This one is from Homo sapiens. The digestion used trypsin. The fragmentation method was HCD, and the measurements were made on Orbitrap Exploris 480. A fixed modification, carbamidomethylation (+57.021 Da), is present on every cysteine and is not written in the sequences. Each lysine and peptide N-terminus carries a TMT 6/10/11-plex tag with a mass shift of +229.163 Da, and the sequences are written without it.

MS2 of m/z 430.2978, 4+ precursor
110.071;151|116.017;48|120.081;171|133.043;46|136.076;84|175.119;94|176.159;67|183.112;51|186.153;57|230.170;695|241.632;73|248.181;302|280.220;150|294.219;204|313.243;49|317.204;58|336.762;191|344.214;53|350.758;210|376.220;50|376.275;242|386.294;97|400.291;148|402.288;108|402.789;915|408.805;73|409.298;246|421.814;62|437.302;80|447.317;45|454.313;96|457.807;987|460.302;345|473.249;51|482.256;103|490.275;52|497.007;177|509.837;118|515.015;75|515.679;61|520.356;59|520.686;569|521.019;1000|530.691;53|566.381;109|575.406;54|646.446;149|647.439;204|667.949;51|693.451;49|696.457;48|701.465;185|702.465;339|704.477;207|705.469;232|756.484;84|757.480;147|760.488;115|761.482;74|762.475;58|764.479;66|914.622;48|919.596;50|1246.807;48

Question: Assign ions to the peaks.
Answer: 376.275 = y1 | 402.789 = y3^2+ | 919.596 = y4 | 460.302 = y4^2+ | 509.837 = y5^2+ | 566.381 = y6^2+ | 294.219 = b1^2+ | 350.758 = b2^2+ | 400.291 = b3^2+ | 457.807 = b4^2+ | 230.170 = cleaved tag

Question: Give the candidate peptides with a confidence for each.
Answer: KIVN(deam)AKK - 98%

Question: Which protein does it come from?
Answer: Tetranectin (CLEC3B, P05452), residues 30 to 36.